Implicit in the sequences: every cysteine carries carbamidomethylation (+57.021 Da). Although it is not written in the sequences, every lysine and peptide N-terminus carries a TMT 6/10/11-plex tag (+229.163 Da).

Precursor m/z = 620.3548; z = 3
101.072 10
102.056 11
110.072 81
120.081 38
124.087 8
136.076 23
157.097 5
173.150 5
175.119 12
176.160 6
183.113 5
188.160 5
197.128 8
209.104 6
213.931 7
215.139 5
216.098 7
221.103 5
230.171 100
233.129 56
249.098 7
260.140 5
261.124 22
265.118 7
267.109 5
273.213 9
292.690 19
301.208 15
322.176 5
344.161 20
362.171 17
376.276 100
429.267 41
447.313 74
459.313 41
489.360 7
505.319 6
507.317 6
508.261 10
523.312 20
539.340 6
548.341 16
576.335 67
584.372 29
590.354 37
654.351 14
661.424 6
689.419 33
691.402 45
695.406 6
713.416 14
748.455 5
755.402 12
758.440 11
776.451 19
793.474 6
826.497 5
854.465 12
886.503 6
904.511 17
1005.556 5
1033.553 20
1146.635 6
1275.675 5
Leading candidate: AQFLSQELEHAK
Estimated confidence: 0.99
PTMs: only the fixed ones
Monoisotopic mass: 1858.0354 Da
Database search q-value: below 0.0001
Protein's organism: Mus musculus
Measured neutral mass: 1858.043 Da
Peak labels:
mz,ion
376.276,y1
447.313,y2
584.372,y3
292.690,y3++
713.416,y4
826.497,y5
301.208,b1
429.267,b2
576.335,b3
689.419,b4
776.451,b5
904.511,b6
1033.553,b7
1146.635,b8
1275.675,b9
695.406,y4-H2O
758.440,b5-H2O
886.503,b6-H2O
273.213,a1
548.341,a3
661.424,a4
748.455,a5
1005.556,a7
209.104,internal HA
216.098,internal SQ
249.098,internal EH-H2O
267.109,internal EH
101.072,imm(Q)
102.056,imm(E)
110.072,imm(H)
120.081,imm(F)
230.171,whole tag

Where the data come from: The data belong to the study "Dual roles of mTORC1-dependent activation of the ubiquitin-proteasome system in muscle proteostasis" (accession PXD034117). This one is from Mus musculus. Digestion of the proteins employed trypsin. Instrument: Q Exactive HF.